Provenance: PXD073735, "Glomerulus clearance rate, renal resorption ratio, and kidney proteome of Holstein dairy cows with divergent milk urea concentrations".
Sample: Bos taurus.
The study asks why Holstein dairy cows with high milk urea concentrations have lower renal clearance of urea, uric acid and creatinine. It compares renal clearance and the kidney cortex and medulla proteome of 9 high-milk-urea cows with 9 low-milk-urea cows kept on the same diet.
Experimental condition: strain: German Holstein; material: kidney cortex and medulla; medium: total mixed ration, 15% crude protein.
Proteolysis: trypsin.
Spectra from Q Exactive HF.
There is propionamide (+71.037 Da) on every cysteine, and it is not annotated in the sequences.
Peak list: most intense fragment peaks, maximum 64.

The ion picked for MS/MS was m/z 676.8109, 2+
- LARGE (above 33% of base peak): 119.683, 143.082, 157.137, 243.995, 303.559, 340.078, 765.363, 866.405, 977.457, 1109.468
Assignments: 765.363 [y7], 866.405 [y8 +T], 143.082 [b2 +AA], 977.457 [y9-NH3]
Top hit: AATDQTAETETSK, probability 90%
Precursor mass error: -2.3 ppm; Explained intensity: 47%; Bonds covered: 3 of 12; Protein match: A-kinase anchoring protein 13 (AKAP13, A0A3Q1MRE3); Protein positions: 629-641